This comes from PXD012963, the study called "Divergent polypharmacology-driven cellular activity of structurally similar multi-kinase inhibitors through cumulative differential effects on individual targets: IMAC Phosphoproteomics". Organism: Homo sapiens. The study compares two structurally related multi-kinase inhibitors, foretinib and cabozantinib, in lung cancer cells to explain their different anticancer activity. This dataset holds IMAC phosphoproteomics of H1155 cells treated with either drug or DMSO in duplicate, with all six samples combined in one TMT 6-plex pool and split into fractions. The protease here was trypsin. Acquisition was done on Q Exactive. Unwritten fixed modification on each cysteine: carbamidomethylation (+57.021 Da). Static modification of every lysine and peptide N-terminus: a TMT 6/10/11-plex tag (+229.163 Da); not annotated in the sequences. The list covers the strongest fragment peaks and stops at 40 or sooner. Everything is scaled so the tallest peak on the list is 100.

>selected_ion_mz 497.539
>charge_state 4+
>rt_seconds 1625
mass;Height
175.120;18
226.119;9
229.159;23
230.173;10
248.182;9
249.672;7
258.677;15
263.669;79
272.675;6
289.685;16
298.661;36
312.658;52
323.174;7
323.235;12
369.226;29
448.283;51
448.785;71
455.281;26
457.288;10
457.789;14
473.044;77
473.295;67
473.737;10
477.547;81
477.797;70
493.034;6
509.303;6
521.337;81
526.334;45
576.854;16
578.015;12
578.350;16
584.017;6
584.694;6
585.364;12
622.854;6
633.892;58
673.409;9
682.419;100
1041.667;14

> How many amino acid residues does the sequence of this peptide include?
13 residues long.

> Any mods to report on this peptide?
Yes. Reportable: phosphorylation on S3.

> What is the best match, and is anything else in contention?
ARS(+79.97)PPQPLGELKR
Assignment confidence: confident
Other candidates: none close

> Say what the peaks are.
175.12 is y1; 226.12 is int(PQ); 229.16 is b2(2+); 230.17 is cleaved tag; 263.67 is b3-H3PO4(2+); 312.66 is b3(2+); 323.17 is int(PPQ); 323.24 is y3(2+); 455.28 is y10(3+); 473.04 is precursor-H3PO4(4+); 473.30 is precursor-H3PO4(4+) isotope; 473.74 is b6(2+); 493.03 is precursor-H2O(4+); 521.34 is y7(2+); 526.33 is b3-H3PO4; 576.85 is y8-NH3(2+); 585.36 is y8(2+); 622.85 is b10-H3PO4(2+); 633.89 is y9(2+); 673.41 is y10-H2O(2+); 682.42 is y10(2+); 1041.67 is y7

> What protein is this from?
Uncharacterized protein MISP3 (MISP3, Q96FF7), residues 89 to 101.